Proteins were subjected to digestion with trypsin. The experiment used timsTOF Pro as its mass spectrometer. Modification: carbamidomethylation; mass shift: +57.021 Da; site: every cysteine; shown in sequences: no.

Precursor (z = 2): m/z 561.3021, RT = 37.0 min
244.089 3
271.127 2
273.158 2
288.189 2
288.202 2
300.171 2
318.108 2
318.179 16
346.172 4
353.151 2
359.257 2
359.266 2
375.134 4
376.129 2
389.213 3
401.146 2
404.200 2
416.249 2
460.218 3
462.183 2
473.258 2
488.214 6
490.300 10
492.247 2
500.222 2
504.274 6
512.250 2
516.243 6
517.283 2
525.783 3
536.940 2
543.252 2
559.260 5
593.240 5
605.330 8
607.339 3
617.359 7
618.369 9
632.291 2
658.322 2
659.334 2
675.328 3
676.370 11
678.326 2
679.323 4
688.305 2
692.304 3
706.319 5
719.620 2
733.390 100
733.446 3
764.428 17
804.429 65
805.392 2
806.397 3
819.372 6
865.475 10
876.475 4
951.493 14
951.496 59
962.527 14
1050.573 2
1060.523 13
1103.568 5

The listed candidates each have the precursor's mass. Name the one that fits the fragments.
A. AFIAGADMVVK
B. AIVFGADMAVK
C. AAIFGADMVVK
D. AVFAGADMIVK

Choose D, AVFAGADMIVK.

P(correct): 0.99
Peak labels: {"y3": 359.266, "y4": 490.300, "y5": 605.330, "y6": 676.370, "y7": 733.390, "y8": 804.429, "y9": 951.496, "y10": 1050.573, "y10^2+": 525.783, "b3": 318.179, "b4": 389.213, "b6": 517.283, "y6-NH3": 659.334, "b3-H2O": 300.171, "int. GADM": 375.134}